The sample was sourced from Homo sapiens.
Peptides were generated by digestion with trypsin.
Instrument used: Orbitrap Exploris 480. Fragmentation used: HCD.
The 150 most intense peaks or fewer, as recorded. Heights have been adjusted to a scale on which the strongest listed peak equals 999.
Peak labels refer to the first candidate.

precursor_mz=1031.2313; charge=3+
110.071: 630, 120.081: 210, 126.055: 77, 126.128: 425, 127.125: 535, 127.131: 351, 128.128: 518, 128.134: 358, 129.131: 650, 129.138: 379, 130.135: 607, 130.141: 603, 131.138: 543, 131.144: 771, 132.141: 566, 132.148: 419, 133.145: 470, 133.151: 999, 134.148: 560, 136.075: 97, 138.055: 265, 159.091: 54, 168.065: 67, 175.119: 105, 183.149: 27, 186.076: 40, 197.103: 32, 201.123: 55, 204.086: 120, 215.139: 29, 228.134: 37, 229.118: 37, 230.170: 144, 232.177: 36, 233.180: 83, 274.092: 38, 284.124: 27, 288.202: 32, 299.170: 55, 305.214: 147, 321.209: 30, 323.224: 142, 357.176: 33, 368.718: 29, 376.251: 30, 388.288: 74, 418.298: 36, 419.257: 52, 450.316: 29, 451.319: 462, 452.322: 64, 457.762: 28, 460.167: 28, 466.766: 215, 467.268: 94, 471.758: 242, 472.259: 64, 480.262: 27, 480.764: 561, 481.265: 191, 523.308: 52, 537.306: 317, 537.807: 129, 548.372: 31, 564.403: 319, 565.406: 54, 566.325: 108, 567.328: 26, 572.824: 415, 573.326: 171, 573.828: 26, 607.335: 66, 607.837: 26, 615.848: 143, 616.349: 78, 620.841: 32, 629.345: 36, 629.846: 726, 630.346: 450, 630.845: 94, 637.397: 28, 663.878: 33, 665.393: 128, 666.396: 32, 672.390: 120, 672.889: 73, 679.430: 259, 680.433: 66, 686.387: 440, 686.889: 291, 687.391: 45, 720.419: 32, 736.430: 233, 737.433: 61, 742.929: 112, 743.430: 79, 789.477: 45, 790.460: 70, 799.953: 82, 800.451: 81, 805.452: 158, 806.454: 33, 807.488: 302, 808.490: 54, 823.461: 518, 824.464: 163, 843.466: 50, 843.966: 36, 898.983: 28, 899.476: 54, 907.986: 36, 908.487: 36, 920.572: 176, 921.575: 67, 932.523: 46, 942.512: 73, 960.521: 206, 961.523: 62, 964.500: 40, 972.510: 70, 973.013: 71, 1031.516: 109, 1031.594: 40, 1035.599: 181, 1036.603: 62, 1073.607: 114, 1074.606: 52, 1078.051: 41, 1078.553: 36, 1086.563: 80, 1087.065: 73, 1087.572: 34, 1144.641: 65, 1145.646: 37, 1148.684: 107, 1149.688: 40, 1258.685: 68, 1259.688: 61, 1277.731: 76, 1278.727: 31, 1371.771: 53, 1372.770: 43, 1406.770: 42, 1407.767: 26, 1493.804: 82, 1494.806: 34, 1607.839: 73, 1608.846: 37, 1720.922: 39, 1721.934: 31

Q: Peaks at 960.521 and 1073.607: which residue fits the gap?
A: Difference 113.086, in line with leucine or isoleucine (L/I) (residue mass 113.084).

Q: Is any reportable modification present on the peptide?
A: Yes, it is modified: a TMTpro tag on the N-terminus and a TMTpro tag on K22.

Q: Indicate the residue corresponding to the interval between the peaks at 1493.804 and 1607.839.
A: It works out to 114.035, which fits asparagine (N) (residue mass 114.043).

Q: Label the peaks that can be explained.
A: 451.319 = y1 +K[+304.2071] | 564.403 = y2 +L | 679.430 = y3 +D | 807.488 = y4 +Q | 920.572 = y5 +I | 1035.599 = y6 +D | 1148.684 = y7 +L | 1277.731 = y8 +E | 1406.770 = y9 +E | 1493.804 = y10 +S | 1607.839 = y11 +N | 1720.922 = y12 +L | 419.257 = b1 +[+304.2071]-N | 566.325 = b2 +F | 665.393 = b3 +V | 736.430 = b4 +A | 823.461 = b5 +S | 960.521 = b6 +H | 480.764 = b6^2 | 1073.607 = b7 +I | 537.306 = b7^2 | 1144.641 = b8 +A | 572.824 = b8^2 | 1258.685 = b9 +N | 629.846 = b9^2 | 1371.771 = b10 +I | 686.387 = b10^2 | 742.929 = b11^2 +L | 799.953 = b12^2 +N | 843.466 = b13^2 +S | 907.986 = b14^2 +E | 972.510 = b15^2 +E | 1086.563 = b17^2 +LD | 789.477 = y4-H2O | 790.460 = y4-NH3 | 805.452 = b5-H2O | 942.512 = b6-H2O | 471.758 = b6-H2O^2 | 620.841 = b9-H2O^2 | 898.983 = b14-H2O^2 | 899.476 = b14-NH3^2 | 1078.051 = b17-NH3^2 | 637.397 = a3 | 932.523 = a6 | 201.123 = int LD-CO | 228.134 = int NI | 229.118 = int LD | 299.170 = int IAN | 357.176 = int DIQ | 460.167 = int NSEE | 110.071 = immonium H | 120.081 = immonium F | 305.214 = whole tag | 126.128 = tag reporter | 127.125 = tag reporter | 127.131 = tag reporter | 128.128 = tag reporter | 128.134 = tag reporter | 129.131 = tag reporter | 129.138 = tag reporter | 130.135 = tag reporter | 130.141 = tag reporter | 131.138 = tag reporter | 131.144 = tag reporter | 132.141 = tag reporter | 132.148 = tag reporter | 133.145 = tag reporter | 133.151 = tag reporter | 134.148 = tag reporter | 452.322 = y1 M+1 | 472.259 = b6-H2O^2 M+1 | 481.265 = b6^2 M+1 | 537.807 = b7^2 M+1 | 565.406 = y2 M+1 | 567.328 = b2 M+1 | 573.326 = b8^2 M+1 | 573.828 = b8^2 M+2 | 630.346 = b9^2 M+1 | 630.845 = b9^2 M+2 | 666.396 = b3 M+1 | 680.433 = y3 M+1 | 686.889 = b10^2 M+1 | 687.391 = b10^2 M+2 | 737.433 = b4 M+1 | 743.430 = b11^2 M+1 | 800.451 = b12^2 M+1 | 806.454 = b5-H2O M+1 | 808.490 = y4 M+1 | 824.464 = b5 M+1 | 843.966 = b13^2 M+1 | 908.487 = b14^2 M+1 | 921.575 = y5 M+1 | 961.523 = b6 M+1 | 973.013 = b15^2 M+1 | 1036.603 = y6 M+1 | 1074.606 = b7 M+1 | 1078.553 = b17-NH3^2 M+1 | 1087.065 = b17^2 M+1 | 1087.572 = b17^2 M+2 | 1145.646 = b8 M+1 | 1149.688 = y7 M+1 | 1259.688 = b9 M+1 | 1278.727 = y8 M+1 | 1372.770 = b10 M+1 | 1407.767 = y9 M+1 | 1494.806 = y10 M+1 | 1608.846 = y11 M+1 | 1721.934 = y12 M+1

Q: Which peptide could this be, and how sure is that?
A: {"[+304.2071]-NFVASHIANILNSEELDIQDLK[+304.2071]": 0.99}

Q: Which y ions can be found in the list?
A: y1, y2, y3, y4, y5, y6, y7, y8, y9, y10, y11 and y12.

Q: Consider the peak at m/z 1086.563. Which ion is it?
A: Identity of m/z 1086.563: b17^2 - the first 17 residues (NFVASHIANILNSEELD), charge 2+.

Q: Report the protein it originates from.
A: Apolipoprotein B-100 (APOB, P04114), residues 591 to 612.

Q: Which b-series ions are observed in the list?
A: b1, b2, b3, b4, b5, b6, b7, b8, b9, b10, b11, b12, b13, b14, b15 and b17.